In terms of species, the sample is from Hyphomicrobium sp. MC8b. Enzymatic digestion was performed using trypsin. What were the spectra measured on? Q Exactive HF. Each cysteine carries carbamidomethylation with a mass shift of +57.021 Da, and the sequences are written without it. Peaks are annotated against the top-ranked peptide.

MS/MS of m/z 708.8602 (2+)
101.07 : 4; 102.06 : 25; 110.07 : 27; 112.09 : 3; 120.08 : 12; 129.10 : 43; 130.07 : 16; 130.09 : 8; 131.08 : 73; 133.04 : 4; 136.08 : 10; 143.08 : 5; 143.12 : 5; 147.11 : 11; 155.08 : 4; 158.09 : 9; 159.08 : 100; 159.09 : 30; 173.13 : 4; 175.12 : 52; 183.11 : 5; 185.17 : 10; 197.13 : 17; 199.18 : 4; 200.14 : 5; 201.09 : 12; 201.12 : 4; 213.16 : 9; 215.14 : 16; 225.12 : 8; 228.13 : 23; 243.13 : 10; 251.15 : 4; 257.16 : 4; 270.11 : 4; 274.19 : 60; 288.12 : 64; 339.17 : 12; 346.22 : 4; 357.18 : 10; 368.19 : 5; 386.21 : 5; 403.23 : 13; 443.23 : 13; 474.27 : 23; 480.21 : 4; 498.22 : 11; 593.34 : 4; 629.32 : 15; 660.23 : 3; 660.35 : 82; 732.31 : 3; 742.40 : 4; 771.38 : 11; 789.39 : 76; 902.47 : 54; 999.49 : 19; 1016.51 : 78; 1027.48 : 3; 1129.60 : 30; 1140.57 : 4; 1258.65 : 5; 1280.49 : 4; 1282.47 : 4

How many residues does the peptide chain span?
Residues: 12.

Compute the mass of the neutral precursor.
1415.706 Da, from (m/z − 1.00728) × 2.

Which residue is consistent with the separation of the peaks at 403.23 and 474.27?
The spacing of 71.04 matches alanine (A), whose residue mass is 71.04.

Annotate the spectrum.
175.12	y1 +R
274.19	y2 +V
403.23	y3 +E
474.27	y4 +A
660.35	y5 +W
789.39	y6 +E
902.47	y7 +L
1016.51	y8 +N
1129.60	y9 +L
1258.65	y10 +E
159.08	b2 +SA
288.12	b3 +E
158.09	y1-NH3
257.16	y2-NH3
386.21	y3-NH3
771.38	y6-H2O
999.49	y8-NH3
270.11	b3-H2O
498.22	b5-NH3
131.08	a2
200.14	internal LN-CO
201.09	internal AE
215.14	internal EL-CO
225.12	internal EL-H2O
228.13	internal LN
243.13	internal EL
339.17	internal ELN-H2O
357.18	internal ELN
102.06	immonium E
112.09	immonium R-NH3
159.09	immonium W

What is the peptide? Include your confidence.
SAELNLEWAEVR
Assignment confidence: almost certain

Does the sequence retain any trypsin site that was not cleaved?
None.

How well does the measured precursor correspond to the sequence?
Theoretical m/z 708.8595; mass error +1.0 ppm.